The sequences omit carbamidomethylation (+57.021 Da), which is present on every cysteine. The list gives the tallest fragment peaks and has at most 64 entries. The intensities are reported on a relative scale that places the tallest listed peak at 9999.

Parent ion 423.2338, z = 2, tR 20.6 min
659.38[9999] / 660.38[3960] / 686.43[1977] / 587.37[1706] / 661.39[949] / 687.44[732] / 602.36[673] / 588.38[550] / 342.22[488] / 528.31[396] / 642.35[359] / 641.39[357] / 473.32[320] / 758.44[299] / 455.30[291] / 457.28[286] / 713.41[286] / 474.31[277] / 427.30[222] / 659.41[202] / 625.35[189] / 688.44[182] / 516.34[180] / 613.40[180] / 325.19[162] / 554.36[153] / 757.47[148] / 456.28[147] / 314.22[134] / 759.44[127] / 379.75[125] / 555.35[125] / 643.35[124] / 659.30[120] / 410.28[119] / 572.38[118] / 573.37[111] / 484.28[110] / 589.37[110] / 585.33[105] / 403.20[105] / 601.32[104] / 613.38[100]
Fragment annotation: y3-NH3 at 457.28; y3 at 474.31; b5 at 528.31; y4 at 602.36; b6 at 641.39; y5-NH3 at 642.35; y5-NH3 M+1 at 643.35; y5 at 659.38; y6 at 758.44; y6 M+1 at 759.44
Putative peptide: SVGQRIW
Assignment confidence: 60%
Other contenders: QGSVRLW (35%)
Different peptides fit this precursor.

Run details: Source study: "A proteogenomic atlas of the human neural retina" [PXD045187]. This sample is of Homo sapiens origin. The digest was prepared with chymotrypsin. The peptides were measured on timsTOF Pro 2. MS2 resolution: low (0.5 m/z tolerance).